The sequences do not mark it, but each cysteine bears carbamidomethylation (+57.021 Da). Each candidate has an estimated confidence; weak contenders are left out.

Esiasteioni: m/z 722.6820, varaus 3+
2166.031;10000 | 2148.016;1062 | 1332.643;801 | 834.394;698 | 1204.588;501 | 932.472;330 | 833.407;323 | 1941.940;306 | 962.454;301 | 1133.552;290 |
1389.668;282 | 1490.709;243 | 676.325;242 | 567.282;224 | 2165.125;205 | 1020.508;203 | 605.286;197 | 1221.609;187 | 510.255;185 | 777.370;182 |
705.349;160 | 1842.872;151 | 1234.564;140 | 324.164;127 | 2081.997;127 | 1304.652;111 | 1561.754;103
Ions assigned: y(5) at 605.286 | y(6) at 676.325 | y(7) at 777.370 | y(8) at 834.394 | y(9) at 962.454 | y(13) at 1234.564 | y(18) at 1842.872 | y(19) at 1941.940 | b(3) at 324.164 | b(6) at 705.349 | b(7) at 833.407 | b(8) at 932.472 | b(9)²⁺ at 510.255 | b(11) at 1133.552 | b(11)²⁺ at 567.282 | b(12) at 1204.588 | b(13) at 1332.643 | b(14) at 1389.668 | b(15) at 1490.709 | b(16) at 1561.754 | a(13) at 1304.652 | precursor at 2166.031
First choice: SHVMIHQVSGGAQGTASDVER (confidence 99%)
Formula: C88H144N30O32S | Theoretical neutral mass: 2165.0284 Da | Error: -1.9 ppm | Explained intensity: 90% | Bonds covered: 12 of 20 | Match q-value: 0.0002 | Neutral mass: 2165.024 Da | Order not fixed by the main ion series: S1-H2, M4-H6, S17-R21

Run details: Sample source (organism): Akkermansia muciniphila ATCC BAA-835. Experimental condition: strain: ATCC BAA-835; treatment: monoculture; medium: BHI base medium; material: cell pellet; time: 24 h. The protease here was trypsin. Instrument used: timsTOF Pro.